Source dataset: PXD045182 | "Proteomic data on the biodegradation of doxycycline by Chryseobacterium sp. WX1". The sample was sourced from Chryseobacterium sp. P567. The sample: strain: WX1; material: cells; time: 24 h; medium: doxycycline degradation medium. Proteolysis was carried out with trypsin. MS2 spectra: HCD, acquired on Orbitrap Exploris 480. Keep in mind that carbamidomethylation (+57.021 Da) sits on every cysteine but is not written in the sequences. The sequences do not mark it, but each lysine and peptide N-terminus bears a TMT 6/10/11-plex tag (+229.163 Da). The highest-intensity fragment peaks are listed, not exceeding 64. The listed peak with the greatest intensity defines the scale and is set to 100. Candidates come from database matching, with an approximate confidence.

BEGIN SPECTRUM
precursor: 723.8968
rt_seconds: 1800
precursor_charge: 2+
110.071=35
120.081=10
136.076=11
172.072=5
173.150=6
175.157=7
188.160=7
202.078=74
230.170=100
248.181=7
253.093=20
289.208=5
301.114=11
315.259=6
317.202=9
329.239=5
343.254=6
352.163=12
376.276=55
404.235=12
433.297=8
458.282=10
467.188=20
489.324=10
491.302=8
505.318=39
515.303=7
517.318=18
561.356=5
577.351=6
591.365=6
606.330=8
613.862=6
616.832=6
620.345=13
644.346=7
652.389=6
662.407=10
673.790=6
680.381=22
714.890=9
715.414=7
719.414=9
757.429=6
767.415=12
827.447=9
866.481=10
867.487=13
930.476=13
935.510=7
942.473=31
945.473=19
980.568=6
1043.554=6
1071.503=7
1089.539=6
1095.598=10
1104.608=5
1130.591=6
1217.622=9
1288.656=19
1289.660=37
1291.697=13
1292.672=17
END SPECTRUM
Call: SSLYFN[Deamidated]EK (almost certain)
Modified residues: deamidation on N6
Molecular formula: C61[13C]8H105N11[15N]2O20
Calculated monoisotopic mass: 1445.7808 Da
Precursor error: -1.2 ppm
Intensity explained: 44%
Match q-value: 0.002
Observed mass: 1445.779 Da
Order not shown by the fragments: none
Identified fragments:
- 120.081: immonium F
- 136.076: immonium Y
- 230.170: tag ion
- 289.208: a1
- 317.202: b1
- 376.276: y1
- 404.235: b2
- 489.324: a3
- 505.318: y2
- 517.318: b3
- 620.345: y3
- 652.389: a4
- 680.381: b4
- 714.890: parent-H2O^2+
- 767.415: y4
- 827.447: b5
- 930.476: y5
- 942.473: b6
- 1043.554: y6
- 1130.591: y7